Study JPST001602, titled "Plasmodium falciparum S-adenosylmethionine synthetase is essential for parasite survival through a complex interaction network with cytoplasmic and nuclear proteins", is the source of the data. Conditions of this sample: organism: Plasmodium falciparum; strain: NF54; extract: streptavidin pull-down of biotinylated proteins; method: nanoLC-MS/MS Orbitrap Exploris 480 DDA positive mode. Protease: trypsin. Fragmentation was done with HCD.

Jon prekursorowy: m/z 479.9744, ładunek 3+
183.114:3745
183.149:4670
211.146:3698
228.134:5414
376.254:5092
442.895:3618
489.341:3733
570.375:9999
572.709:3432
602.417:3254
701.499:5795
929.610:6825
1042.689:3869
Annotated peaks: 570.375 y10 2+; 929.610 y8; 701.499 y6; 228.134 b2; 376.254 y3; 183.149 int(PI-CO); 1042.689 y9; 489.341 y4; 211.146 int(PI); 602.417 y5
Peptide call: INAPIDLVLLTKK
Confidence: 99%
Modified residues: none
Formula: C67H120N16O18
Calculated mass: 1436.8967 Da
Error: +3.3 ppm
Intensity explained: 83%
Residues the ladder does not order: I1-N2, D6-L7, T11-K13